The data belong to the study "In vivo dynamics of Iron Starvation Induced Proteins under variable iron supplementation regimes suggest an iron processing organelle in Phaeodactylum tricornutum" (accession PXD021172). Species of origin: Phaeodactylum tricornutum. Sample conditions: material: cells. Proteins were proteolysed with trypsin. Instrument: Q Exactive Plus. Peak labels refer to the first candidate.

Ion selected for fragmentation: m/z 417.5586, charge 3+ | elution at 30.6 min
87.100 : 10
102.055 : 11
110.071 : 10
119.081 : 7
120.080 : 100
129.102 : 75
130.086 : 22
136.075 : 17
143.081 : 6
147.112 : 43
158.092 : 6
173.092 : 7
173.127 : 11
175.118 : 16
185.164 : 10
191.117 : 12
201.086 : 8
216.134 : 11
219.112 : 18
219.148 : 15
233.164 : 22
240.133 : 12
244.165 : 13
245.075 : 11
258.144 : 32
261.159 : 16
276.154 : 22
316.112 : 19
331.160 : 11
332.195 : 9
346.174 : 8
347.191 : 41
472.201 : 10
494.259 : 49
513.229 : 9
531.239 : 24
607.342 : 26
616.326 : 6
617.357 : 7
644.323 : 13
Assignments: 147.112 -> y(1) +K; 276.154 -> y(2) +E; 347.191 -> y(3) +A; 494.259 -> y(4) +F; 607.342 -> y(5) +L; 216.134 -> b(2) +SK; 331.160 -> b(3) +D; 531.239 -> b(5) +EA; 644.323 -> b(6) +I; 129.102 -> y(1)-H2O; 130.086 -> y(1)-NH3; 258.144 -> y(2)-H2O; 513.229 -> b(5)-H2O; 616.326 -> a(6); 173.092 -> internal EA-CO; 191.117 -> internal FA-CO; 201.086 -> internal EA; 219.112 -> internal FA; 233.164 -> internal LF-CO; 245.075 -> internal DE; 261.159 -> internal LF; 316.112 -> internal DEA; 332.195 -> internal LFA; 102.055 -> Imm-E; 120.080 -> Imm-F
Best match: SKDEAILFAEK - very high
PTMs: none
Formula: C56H91N13O19
Calculated monoisotopic mass: 1249.6554 Da
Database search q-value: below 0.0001
Protein match: Carbamoyl-phosphate synthase (glutamine-hydrolyzing) (PTTT1_LOCUS19455, A0A8J9TBH4)
Order taken from the database: S1-K2, E4-A5